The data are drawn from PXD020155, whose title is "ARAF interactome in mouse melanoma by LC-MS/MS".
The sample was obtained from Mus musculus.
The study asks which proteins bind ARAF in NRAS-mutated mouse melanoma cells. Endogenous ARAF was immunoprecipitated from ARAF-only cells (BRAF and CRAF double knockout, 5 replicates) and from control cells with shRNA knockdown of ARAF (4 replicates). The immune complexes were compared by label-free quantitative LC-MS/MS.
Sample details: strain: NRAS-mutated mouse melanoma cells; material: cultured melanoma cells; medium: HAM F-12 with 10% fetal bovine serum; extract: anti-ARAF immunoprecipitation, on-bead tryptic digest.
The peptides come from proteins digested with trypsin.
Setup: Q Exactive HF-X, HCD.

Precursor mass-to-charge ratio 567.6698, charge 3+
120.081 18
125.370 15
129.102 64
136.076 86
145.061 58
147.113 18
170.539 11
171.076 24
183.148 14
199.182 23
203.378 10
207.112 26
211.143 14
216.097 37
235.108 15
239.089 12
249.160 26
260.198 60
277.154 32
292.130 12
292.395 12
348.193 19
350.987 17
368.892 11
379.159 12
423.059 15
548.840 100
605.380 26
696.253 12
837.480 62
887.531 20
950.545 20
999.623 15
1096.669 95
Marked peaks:
147.113: y1
260.198: y2
999.623: y8
1096.669: y9
548.840: y9(2+)
605.380: y10(2+)
145.061: b2
216.097: b3
379.159: b4
129.102: y1-H2O
183.148: int(IP-CO)
207.112: int(AY-CO)
211.143: int(IP)
235.108: int(AY)
249.160: int(YL-CO)
277.154: int(YL)
292.130: int(GAY)
348.193: int(AYL)
136.076: Imm-Y
Leading candidate: SGAYLIPLLERLDLK
Reliability: 99%
Not ruled out: none
Modifications: none
Calculated mass: 1699.9873 Da
Error: +0.2 ppm
Intensity explained: 72%
Backbone bonds with an ion: 8 of 14
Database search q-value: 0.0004
Protein: Probable ATP-dependent RNA helicase DDX6 (Ddx6, P54823)
Organism: Mus musculus
Neutral mass: 1699.988 Da
Residues the ladder does not order: S1-G2, L8-D13